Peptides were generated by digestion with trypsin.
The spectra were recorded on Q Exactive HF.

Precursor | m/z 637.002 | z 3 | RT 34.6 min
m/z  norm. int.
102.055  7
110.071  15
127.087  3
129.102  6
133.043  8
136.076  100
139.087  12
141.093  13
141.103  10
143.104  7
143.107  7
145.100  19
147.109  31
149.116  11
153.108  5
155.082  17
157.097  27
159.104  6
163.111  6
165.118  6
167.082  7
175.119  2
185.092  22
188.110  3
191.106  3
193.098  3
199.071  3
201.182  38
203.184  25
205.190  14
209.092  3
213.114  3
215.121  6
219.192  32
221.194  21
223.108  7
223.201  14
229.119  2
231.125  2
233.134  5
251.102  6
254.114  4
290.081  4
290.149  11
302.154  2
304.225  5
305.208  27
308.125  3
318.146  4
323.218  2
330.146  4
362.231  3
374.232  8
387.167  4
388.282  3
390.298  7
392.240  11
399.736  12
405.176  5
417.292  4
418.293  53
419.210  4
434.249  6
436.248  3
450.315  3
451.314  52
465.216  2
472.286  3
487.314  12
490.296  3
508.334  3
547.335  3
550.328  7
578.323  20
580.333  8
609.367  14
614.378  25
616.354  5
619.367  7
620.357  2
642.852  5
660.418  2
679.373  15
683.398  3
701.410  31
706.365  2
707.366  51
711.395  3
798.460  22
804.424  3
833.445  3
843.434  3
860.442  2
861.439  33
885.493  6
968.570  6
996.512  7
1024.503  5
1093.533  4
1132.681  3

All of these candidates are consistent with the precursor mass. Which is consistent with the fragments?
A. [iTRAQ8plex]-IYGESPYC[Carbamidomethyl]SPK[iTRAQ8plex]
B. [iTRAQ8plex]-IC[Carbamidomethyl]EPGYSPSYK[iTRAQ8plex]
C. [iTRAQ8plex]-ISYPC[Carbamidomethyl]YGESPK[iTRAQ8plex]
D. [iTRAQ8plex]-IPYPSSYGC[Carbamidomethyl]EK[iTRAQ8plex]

[iTRAQ8plex]-IC[Carbamidomethyl]EPGYSPSYK[iTRAQ8plex], choice B. Tally of matched b and y ions: 2 for A, 12 for B, 2 for C and 2 for D.

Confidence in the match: very high
Marked peaks: 102.06 is imm(E) | 127.09 is internal-PG-CO | 133.04 is imm(C(cam)) | 136.08 is imm(Y) | 155.08 is internal-PG | 157.10 is internal-SP-CO | 167.08 is internal-SP-H2O | 185.09 is internal-SP | 223.11 is internal-YS-CO | 251.10 is internal-YS | 290.08 is internal-C[Carbamidomethyl]E | 305.21 is cleaved tag | 308.13 is internal-GYS | 390.30 is a1 | 399.74 is y4(2+) | 405.18 is internal-PGYS | 418.29 is b1 | 434.25 is y5-H2O(2+) | 451.31 is y1 | 550.33 is a2 | 578.32 is b2 | 614.38 is y2 | 679.37 is a3 | 683.40 is y3-H2O | 701.41 is y3 | 707.37 is b3 | 798.46 is y4 | 804.42 is b4 | 833.45 is a5 | 843.43 is b5-H2O | 861.44 is b5 | 885.49 is y5 | 996.51 is a6 | 1024.50 is b6 | 1093.53 is b7-H2O